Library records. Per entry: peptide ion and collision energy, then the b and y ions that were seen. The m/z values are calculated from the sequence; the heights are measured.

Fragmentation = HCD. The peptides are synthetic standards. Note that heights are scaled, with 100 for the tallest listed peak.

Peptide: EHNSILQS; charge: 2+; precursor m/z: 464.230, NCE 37
106.050 48 y(1)
234.108 18 y(2)
267.109 100 b(2)
381.152 55 b(3)
468.184 96 b(4)
581.268 49 b(5)
694.352 15 b(6)

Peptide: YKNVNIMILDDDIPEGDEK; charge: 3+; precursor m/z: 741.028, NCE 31
136.074 4 imm. Y
147.113 3 y(1)
276.155 7 y(2)
292.166 2 b(2)
337.653 14 y(6)²⁺
366.706 2 b(6)²⁺
432.226 3 b(7)²⁺
448.204 12 y(4)
505.277 2 b(4)
577.246 5 y(5)
619.320 4 b(5)
674.299 100 y(6)
732.404 18 b(6)
787.383 10 y(7)
863.444 18 b(7)
902.410 6 y(8)
976.528 18 b(8)
1017.437 9 y(9)
1089.613 2 b(9)
1132.464 18 y(10)
1245.548 8 y(11)
1358.632 2 y(12)
1434.693 4 b(12)

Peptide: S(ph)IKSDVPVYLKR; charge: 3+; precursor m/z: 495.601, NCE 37
175.119 29 y(1)
208.653 1 y(3)²⁺
290.184 8 y(4)²⁺
303.214 13 y(2)
339.719 2 y(5)²⁺
388.245 23 y(6)²⁺
416.298 25 y(3)
437.779 2 y(7)²⁺
579.361 100 y(4)
602.856 2 y(10)²⁺
611.244 10 b(5)
678.430 34 y(5)
710.312 13 b(6)
775.482 45 y(6)
874.551 1 y(7)
989.578 1 y(8)
1076.610 3 y(9)

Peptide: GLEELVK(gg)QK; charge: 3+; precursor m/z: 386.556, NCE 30
147.113 15 y(1)
171.113 32 b(2)
275.171 24 y(2)
300.155 8 b(3)
308.692 3 y(4)²⁺
365.235 3 y(5)²⁺
429.198 7 b(4)
517.309 100 y(3)
616.378 45 y(4)
729.462 26 y(5)
858.504 3 y(6)

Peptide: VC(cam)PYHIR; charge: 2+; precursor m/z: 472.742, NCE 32
175.119 6 y(1)
260.106 13 b(2)
288.203 3 y(2)
294.666 2 y(4)²⁺
343.193 17 y(5)²⁺
423.208 10 y(6)²⁺
425.262 9 y(3)
588.325 9 y(4)
685.378 100 y(5)
845.409 4 y(6)

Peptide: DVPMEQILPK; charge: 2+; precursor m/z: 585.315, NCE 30
147.113 3 y(1)
215.103 5 b(2)
244.166 19 y(2)
357.250 4 y(3)
470.334 1 y(4)
478.268 100 y(8)²⁺
598.392 3 y(5)
727.435 14 y(6)
858.475 12 y(7)
955.528 21 y(8)

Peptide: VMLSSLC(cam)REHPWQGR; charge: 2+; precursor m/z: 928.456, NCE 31
175.119 25 y(1)
231.116 25 b(2)
643.331 100 y(5)
780.390 75 y(6)
813.402 50 y(13)²⁺
909.433 25 y(7)
1076.523 50 b(9)
1213.582 50 b(10)